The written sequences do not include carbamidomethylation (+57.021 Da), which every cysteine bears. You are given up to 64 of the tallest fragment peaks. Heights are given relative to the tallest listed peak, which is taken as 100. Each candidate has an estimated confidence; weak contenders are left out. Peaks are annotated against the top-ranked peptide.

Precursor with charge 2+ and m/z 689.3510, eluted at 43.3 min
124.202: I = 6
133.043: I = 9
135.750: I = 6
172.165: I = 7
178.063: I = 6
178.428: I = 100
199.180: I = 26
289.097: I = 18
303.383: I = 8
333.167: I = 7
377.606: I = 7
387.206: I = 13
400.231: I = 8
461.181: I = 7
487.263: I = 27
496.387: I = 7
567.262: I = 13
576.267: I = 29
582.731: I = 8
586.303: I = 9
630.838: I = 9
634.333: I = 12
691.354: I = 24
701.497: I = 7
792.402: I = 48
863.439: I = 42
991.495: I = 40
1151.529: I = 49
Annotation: 400.231 y3 +PRQ, 487.263 y4 +S, 634.333 y5 +F, 691.354 y6 +G, 792.402 y7 +T, 863.439 y8 +A, 991.495 y9 +Q, 1151.529 y10 +C, 576.267 y10(2+), 387.206 b3 +LIC, 586.303 b5 +QA, 567.262 y10-18(2+), 199.180 a2, 289.097 internal CQ, 461.181 internal CQAT, 133.043 immonium C(cam)
First choice: LICQATGFSPRQ, 99%
Modifications: only the fixed ones; Precursor mass error: +0.3 ppm; Explained intensity: 68%; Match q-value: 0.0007; Peptide ends: one end was not made by the enzyme; Order not fixed by the main ion series: P10-Q12

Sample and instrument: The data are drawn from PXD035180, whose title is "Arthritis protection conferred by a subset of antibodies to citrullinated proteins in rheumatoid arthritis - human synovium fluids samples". The sample was sourced from Homo sapiens. Sample conditions: material: synovial fluid, immunoprecipitated; clinical group: rheumatoid arthritis. Digestion of the proteins employed trypsin. Instrument and fragmentation method: Orbitrap Fusion Lumos, HCD.